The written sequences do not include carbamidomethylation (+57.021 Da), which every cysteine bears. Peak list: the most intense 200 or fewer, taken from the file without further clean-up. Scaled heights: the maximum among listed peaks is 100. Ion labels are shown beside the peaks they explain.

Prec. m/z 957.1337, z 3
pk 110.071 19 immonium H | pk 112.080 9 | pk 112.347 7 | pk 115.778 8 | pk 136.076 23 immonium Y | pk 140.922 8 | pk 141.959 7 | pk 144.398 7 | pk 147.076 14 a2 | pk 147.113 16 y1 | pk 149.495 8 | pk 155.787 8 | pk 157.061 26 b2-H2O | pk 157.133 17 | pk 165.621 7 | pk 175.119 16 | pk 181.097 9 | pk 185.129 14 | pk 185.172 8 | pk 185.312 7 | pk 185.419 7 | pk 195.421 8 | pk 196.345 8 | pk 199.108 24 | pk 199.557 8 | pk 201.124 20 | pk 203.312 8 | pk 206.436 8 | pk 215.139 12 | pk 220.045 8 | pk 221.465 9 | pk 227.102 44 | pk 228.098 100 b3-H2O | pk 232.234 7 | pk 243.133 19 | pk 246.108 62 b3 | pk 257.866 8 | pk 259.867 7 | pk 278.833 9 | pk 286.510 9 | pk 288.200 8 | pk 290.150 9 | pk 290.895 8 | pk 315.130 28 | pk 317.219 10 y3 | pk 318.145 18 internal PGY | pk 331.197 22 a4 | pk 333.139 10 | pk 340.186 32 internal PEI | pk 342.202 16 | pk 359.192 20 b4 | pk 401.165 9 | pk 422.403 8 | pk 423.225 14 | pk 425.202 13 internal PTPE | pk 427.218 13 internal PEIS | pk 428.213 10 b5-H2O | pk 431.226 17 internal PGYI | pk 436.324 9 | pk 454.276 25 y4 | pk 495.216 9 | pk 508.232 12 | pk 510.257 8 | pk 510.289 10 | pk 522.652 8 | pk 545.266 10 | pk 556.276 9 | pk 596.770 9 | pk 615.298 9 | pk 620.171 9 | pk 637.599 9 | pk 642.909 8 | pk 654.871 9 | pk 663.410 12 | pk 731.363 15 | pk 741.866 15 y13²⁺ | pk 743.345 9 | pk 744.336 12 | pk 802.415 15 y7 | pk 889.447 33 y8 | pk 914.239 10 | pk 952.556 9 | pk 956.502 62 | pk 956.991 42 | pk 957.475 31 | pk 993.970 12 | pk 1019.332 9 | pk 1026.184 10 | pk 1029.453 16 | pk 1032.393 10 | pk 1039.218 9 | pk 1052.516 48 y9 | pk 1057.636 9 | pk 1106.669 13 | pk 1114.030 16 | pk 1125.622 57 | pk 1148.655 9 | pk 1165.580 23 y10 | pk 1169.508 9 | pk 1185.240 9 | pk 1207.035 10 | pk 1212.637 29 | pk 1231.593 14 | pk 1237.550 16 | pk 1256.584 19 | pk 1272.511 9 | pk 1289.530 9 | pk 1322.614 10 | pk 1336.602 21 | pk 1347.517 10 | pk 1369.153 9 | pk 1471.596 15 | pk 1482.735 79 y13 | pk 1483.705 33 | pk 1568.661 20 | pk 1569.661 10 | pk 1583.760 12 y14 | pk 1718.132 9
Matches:
1. SSAISPTPEISSETPGYIYSSNFHAVK (prob. 90%)
Formula: C128H193N31O44
Monoisotopic mass: 2868.3818 Da
Precursor error: -0.9 ppm
Explained intensity: 35%
Bond coverage: 11 of 26
Protein: Sorbin and SH3 domain-containing protein 1 (SORBS1, Q9BX66)
Order not shown by the fragments: S1-A3, S5-E13, P15-Y17, S21-F23, A25-V26

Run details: The sample was obtained from Homo sapiens. The experiment used HCD for fragmentation.